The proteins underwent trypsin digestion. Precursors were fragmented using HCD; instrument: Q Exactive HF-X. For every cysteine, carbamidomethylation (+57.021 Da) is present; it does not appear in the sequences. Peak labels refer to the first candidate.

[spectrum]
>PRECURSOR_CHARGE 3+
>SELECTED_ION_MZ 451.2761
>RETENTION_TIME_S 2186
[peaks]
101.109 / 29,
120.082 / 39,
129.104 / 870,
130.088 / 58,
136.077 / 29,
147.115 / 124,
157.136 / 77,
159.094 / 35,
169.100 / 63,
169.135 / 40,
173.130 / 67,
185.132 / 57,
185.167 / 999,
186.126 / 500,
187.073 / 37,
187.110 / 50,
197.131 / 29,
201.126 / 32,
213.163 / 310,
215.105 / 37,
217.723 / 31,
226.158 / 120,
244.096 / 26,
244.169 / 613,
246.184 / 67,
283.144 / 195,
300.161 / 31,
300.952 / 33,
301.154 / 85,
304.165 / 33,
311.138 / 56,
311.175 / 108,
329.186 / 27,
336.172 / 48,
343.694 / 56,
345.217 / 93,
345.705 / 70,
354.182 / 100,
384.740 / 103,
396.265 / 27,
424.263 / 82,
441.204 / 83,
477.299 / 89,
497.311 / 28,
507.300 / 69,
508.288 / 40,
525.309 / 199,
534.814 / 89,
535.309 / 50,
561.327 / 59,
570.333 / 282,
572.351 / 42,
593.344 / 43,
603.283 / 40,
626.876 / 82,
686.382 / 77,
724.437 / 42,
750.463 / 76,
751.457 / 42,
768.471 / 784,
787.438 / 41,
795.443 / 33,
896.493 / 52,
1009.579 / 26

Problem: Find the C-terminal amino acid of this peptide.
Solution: That is lysine (K).

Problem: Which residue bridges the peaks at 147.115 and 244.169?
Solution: The gap amounts to 97.054; the matching residue is proline (P) at residue mass 97.053.

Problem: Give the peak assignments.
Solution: {"y1 +K": 147.115, "y2 +P": 244.169, "y3 +T": 345.217, "y5 +NL": 572.351, "y7 +PV": 768.471, "y7²⁺": 384.740, "y9²⁺ +GK": 477.299, "y10²⁺ +D": 534.814, "y11²⁺ +A": 570.333, "y12²⁺ +L": 626.876, "b2 +VL": 213.163, "y1-H2O": 129.104, "y1-NH3": 130.088, "y2-H2O": 226.158, "y7-H2O": 750.463, "y11-H2O²⁺": 561.327, "a2": 185.167, "internal LA-CO": 157.136, "internal PV-CO": 169.135, "internal LA": 185.132, "internal GK": 186.126, "internal AD": 187.073, "internal PV": 197.131, "internal ADG": 244.096, "internal LAD": 300.161, "internal DGK": 301.154, "internal PVN": 311.175, "internal NLT": 329.186, "internal PVNL": 424.263, "internal PVNLT": 525.309, "Imm-K": 101.109}

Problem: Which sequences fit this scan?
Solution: VLADGKPVNLTPK [very strong]